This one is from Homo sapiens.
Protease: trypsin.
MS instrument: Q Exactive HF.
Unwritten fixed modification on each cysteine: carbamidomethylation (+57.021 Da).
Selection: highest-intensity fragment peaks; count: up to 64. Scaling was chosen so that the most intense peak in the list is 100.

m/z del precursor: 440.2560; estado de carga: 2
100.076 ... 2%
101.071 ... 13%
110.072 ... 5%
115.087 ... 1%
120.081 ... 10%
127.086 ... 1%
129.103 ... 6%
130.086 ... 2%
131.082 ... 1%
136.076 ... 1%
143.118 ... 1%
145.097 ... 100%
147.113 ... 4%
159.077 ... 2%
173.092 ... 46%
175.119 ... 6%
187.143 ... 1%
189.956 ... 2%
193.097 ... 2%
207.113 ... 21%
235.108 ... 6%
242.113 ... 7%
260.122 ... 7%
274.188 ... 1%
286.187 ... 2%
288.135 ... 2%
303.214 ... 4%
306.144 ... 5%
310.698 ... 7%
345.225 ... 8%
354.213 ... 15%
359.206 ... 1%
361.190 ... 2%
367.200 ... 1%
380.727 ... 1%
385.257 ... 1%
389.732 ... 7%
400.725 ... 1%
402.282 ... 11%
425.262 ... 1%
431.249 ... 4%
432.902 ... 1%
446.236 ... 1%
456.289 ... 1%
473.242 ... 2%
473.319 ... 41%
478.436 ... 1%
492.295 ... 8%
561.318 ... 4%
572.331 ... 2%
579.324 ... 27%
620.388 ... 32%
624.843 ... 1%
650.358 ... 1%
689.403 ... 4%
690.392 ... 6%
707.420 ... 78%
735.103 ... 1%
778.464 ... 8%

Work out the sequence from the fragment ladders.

The precursor appears at m/z 440.2560 with charge 2+; its neutral mass is 878.497 Da.

y series, C-terminal end first, starting from the mass of water plus a proton (19.018):
y1 147.113: +128.095 = K
y2 303.214: +156.101 = R
y3 402.282: +99.068 = V
y4 473.319: +71.037 = A
y5 620.388: +147.069 = F
y6 707.420: +87.032 = S
y7 778.464: +71.044 = A
Gap between the last y ion and the whole peptide (MH+): 101.04 = T

The b-ion series, read from the N-terminus, with a start of 1.007 (one proton):
b2 173.092: +172.085 = a gap that could be A + T
b3 260.122: +87.030 = S

The matched peptide reads TASFAVRK and has a calculated mass of 878.497 Da.

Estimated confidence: 0.99
Peak assignments: 120.081 -> imm F, 129.103 -> y1-H2O, 130.086 -> y1-NH3, 131.082 -> internal-AS-CO, 145.097 -> a2, 147.113 -> y1, 159.077 -> internal-AS, 173.092 -> b2, 207.113 -> internal-SF-CO, 235.108 -> internal-SF, 242.113 -> b3-H2O, 260.122 -> b3, 286.187 -> y2-NH3, 288.135 -> internal-ASF-H2O, 303.214 -> y2, 306.144 -> internal-ASF, 310.698 -> y5²⁺, 354.213 -> y6²⁺, 367.200 -> b7²⁺, 380.727 -> y7-H2O²⁺, 385.257 -> y3-NH3, 389.732 -> y7²⁺, 402.282 -> y3, 431.249 -> p-H2O²⁺, 456.289 -> y4-NH3, 473.319 -> y4, 620.388 -> y5, 689.403 -> y6-H2O, 690.392 -> y6-NH3, 707.420 -> y6, 778.464 -> y7